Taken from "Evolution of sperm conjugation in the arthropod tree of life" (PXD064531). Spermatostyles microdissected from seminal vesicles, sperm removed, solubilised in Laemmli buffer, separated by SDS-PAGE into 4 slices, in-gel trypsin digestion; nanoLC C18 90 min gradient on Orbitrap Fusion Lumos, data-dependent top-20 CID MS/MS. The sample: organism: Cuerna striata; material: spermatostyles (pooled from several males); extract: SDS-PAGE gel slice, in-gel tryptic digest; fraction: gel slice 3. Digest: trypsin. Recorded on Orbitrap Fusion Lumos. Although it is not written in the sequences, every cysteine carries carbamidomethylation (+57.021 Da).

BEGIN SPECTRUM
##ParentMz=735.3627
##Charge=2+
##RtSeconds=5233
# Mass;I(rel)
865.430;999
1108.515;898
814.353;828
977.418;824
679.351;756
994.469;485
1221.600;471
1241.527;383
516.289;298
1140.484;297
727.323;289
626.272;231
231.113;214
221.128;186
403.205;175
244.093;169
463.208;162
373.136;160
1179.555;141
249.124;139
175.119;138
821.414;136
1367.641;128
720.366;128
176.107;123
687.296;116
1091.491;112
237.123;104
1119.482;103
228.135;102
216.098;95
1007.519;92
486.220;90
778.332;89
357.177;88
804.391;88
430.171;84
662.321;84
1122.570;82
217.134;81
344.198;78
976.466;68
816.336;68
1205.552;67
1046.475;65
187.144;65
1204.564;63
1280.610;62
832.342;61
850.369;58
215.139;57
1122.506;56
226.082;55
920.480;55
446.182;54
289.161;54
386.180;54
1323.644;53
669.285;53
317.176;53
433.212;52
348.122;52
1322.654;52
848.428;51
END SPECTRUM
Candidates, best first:
#1 FTLNEWYLNNR (0.99)
Molecular formula: C68H96N18O19
Explained intensity: 52%
Bond coverage: 10 of 10
Order not fixed by the main ion series: none
Explained peaks:
- y1 +R, 175.119
- y2 +N, 289.161
- y3 +N, 403.205
- y4 +L, 516.289
- y5 +Y, 679.351
- y6 +W, 865.430
- y7 +E, 994.469
- y8 +N, 1108.515
- y9 +L, 1221.600
- y10 +T, 1322.654
- b2 +FT, 249.124
- y3-NH3, 386.180
- y5-NH3, 662.321
- y7-H2O, 976.466
- y8-NH3, 1091.491
- y9-NH3, 1204.564
- b2-H2O, 231.113
- b3-H2O, 344.198
- a2, 221.128
- internal-TL-CO, 187.144
- internal-TL, 215.139
- internal-NE-CO, 216.098
- internal-NE-H2O, 226.082
- internal-LN, 228.135
- internal-NE, 244.093
- internal-LNE, 357.177
- internal-NEW, 430.171